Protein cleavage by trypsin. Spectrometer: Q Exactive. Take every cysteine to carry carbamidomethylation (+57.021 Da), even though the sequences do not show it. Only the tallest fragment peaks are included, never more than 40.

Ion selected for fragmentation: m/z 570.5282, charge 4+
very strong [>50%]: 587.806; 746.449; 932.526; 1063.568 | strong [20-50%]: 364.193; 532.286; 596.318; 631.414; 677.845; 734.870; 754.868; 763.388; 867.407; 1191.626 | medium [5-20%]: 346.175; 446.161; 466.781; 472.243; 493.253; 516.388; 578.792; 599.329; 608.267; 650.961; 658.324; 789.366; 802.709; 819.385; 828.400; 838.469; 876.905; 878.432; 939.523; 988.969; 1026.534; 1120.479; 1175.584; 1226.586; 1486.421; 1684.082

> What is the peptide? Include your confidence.
IYSFNEGNYQMWDDKLKK
Posterior probability: 99%

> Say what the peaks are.
1063.568 -> y8, 932.526 -> y7, 587.806 -> y9-NH3^2+, 746.449 -> y6, 677.845 -> y10^2+, 763.388 -> y12^2+, 532.286 -> y8^2+, 734.870 -> y11^2+, 1191.626 -> y9, 596.318 -> y9^2+, 364.193 -> b3, 754.868 -> y12-NH3^2+, 631.414 -> y5, 346.175 -> b3-H2O, 493.253 -> b4-H2O, 516.388 -> y4, 819.385 -> y13-NH3^2+, 608.267 -> b5-NH3, 472.243 -> internal DDKL